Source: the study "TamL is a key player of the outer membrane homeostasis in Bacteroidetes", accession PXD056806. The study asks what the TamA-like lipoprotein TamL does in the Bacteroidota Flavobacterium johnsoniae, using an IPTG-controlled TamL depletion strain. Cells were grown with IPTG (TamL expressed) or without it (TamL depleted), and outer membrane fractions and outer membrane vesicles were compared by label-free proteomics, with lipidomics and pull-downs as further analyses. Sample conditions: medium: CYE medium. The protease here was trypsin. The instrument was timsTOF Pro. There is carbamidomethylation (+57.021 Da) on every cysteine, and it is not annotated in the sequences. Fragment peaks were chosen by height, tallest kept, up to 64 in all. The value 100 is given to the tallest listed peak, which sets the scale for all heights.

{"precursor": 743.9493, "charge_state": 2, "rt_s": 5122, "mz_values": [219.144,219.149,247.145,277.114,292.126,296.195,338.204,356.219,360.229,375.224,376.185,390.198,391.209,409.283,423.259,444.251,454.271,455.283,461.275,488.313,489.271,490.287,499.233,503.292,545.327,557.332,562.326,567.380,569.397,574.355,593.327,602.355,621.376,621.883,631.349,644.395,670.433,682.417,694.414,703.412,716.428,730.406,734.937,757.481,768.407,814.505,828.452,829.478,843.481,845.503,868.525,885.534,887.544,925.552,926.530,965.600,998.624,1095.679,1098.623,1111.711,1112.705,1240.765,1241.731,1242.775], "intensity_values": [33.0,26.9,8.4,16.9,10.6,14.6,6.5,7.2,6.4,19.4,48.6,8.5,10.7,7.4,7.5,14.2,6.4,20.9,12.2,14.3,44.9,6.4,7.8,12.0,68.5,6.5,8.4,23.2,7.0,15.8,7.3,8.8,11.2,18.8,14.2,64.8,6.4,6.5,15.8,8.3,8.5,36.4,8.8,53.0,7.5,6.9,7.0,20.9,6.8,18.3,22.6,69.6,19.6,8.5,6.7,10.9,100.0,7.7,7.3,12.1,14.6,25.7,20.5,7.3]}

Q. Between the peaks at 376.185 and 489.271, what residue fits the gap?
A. Gap 113.086: leucine or isoleucine (L/I), residue mass 113.084.

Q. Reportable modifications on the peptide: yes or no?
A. Negative.

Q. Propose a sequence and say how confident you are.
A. VFELLQLVGLVEK
Certainty: secure, 99%
Other contenders: none

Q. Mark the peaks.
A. a2 219.15; b2 247.15; int(ELL) 356.22; y3 375.22; b3 376.19; a4 461.28; y4 488.31; b4 489.27; y5 545.33; b5 602.36; y6 644.40; y12++ 694.41; b6 730.41; prec-H2O++ 734.94; y7 757.48; y8-NH3 868.53; y8 885.53; b8-NH3 925.55; y9 998.62; y10 1111.71; y10 isotope 1112.71; y11 1240.77

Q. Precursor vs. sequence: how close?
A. Computed m/z 743.9476, giving +2.3 ppm error.

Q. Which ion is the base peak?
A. The peak at m/z 998.624 belongs to y9, i.e. the last 9 residues (LQLVGLVEK), charge 1+.